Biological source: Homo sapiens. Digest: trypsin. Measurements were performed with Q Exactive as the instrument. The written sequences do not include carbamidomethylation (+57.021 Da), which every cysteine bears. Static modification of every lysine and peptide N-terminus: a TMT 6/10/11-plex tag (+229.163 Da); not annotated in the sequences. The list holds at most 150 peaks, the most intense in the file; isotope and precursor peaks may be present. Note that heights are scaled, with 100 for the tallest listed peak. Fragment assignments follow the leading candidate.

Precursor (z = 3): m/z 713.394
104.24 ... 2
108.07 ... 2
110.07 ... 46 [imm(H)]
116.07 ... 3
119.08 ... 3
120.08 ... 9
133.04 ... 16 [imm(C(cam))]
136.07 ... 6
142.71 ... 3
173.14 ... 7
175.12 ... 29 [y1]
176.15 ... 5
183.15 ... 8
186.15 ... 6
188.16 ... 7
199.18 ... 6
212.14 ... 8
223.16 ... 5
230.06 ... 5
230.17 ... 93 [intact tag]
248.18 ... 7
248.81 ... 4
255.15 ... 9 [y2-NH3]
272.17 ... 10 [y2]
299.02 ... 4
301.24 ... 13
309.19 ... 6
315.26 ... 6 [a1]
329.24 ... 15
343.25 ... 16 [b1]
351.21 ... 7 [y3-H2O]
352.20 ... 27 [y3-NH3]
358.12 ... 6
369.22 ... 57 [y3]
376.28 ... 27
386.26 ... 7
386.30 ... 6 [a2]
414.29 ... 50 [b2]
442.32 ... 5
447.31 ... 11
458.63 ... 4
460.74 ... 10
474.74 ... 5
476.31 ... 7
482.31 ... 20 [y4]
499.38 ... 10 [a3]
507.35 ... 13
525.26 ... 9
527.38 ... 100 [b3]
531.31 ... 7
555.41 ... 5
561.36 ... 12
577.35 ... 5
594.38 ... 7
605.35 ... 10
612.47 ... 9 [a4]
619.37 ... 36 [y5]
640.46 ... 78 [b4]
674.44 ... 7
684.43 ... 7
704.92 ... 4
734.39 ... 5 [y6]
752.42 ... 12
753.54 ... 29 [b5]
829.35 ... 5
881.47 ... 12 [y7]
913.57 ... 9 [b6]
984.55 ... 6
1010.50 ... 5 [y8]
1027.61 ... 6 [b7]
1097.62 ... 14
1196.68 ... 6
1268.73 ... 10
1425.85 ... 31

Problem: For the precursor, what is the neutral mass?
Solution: 2137.160 Da. Working: subtract the proton mass 1.00728 from the m/z, then multiply by 3.

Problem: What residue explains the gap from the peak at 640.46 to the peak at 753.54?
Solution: The step is 113.08; leucine or isoleucine (L/I) has residue mass 113.08 and matches it.

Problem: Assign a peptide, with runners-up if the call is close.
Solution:
1. LALIICNTEFDHLPPR - high

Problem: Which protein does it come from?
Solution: Caspase-4 (CASP4, P49662), residues 137 to 152.

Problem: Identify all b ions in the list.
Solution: b1, b2, b3, b4, b5, b6 and b7.

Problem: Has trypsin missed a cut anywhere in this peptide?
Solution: Missed sites: 0.

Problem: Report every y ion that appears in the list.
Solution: y1, y2, y3, y4, y5, y6, y7 and y8.